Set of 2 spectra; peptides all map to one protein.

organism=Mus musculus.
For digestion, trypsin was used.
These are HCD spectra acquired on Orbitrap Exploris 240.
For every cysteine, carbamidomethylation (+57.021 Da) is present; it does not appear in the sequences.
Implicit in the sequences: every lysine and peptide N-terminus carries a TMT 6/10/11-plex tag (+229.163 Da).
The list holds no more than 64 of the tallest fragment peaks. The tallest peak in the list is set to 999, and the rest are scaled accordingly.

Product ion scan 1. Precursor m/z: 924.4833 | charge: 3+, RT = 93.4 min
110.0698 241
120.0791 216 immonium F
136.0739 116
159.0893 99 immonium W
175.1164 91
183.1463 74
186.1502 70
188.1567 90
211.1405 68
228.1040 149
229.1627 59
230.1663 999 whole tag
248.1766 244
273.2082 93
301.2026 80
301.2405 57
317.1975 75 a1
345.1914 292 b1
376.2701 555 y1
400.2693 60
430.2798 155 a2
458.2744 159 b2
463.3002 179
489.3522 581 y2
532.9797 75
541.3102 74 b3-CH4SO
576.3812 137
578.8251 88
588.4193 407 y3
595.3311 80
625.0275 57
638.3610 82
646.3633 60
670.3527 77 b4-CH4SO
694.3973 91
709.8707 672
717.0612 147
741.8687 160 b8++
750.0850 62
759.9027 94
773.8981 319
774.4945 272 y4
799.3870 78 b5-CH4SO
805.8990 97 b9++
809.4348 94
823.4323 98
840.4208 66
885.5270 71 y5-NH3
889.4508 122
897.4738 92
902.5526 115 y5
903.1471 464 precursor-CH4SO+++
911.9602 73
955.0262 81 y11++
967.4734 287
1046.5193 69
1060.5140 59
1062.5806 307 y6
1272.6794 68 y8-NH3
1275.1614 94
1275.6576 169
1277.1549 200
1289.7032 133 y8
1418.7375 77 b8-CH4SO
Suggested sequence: DLM(ox)EEKFDQVCQWVLK [firm, 99%]

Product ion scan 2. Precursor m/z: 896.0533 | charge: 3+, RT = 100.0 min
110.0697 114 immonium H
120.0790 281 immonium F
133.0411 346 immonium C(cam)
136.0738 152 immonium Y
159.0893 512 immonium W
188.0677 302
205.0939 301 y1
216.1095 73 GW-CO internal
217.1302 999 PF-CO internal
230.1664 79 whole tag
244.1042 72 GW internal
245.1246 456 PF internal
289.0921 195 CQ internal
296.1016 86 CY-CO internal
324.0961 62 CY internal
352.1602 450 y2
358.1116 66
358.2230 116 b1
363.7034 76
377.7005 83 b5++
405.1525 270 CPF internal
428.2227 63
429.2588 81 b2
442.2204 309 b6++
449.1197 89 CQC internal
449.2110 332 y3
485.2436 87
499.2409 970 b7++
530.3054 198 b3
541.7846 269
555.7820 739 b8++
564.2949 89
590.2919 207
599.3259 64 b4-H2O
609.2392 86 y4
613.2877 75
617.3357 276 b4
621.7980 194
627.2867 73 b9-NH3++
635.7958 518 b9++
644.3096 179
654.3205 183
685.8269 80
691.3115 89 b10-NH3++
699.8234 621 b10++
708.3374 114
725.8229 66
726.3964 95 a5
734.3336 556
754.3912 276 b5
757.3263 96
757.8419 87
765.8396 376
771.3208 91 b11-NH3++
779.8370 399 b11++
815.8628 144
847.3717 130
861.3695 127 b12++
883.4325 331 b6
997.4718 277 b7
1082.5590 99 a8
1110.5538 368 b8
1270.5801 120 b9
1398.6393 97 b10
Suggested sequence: QATSHENLCQCYIGWCPFW [firm, 99%]

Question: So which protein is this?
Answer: Serine/threonine-protein kinase mTOR (Mtor, Q9JLN9).